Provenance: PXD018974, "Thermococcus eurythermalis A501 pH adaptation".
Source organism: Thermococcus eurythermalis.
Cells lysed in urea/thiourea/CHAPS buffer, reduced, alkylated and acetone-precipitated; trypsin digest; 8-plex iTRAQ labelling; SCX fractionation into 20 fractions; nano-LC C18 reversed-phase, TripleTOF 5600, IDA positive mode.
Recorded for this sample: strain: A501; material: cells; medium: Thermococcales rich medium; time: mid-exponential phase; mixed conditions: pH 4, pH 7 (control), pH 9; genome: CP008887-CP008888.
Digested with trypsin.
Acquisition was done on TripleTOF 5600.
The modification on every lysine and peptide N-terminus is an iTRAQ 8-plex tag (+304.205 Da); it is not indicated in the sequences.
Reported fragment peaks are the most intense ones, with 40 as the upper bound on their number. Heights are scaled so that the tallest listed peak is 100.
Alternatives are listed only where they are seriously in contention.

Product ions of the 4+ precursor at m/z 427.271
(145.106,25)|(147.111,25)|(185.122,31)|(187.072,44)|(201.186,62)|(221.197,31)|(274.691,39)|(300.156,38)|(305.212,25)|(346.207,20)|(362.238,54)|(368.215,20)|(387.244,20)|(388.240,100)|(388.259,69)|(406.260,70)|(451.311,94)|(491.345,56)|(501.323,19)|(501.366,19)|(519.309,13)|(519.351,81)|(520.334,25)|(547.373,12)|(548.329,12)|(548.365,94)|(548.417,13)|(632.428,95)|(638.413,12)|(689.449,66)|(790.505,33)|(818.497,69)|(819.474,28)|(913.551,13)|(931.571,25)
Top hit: TLIGELAGVPK, 0.99
Modifications: only the fixed ones
Calculated mass: 1705.0599 Da
Bonds covered: 8 of 10
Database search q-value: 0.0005
Protein match: RNA helicase (TEU_08025, A0A097QUX4)
Protein positions: 246-256
Taxon: Thermococcus eurythermalis
Precursor neutral mass: 1705.055 Da
Order not fixed by the main ion series: A7-V9
Fragment matches:
ion	m/z
internal GE	187.07
y2^2	274.69
internal IGE	300.16
cleaved tag	305.21
y5^2	388.26
b1	406.26
y1	451.31
a2	491.35
b2-18	501.32
b2	519.35
y2	548.37
b3	632.43
b4	689.45
a5	790.51
b5	818.50
b6-18	913.55
b6	931.57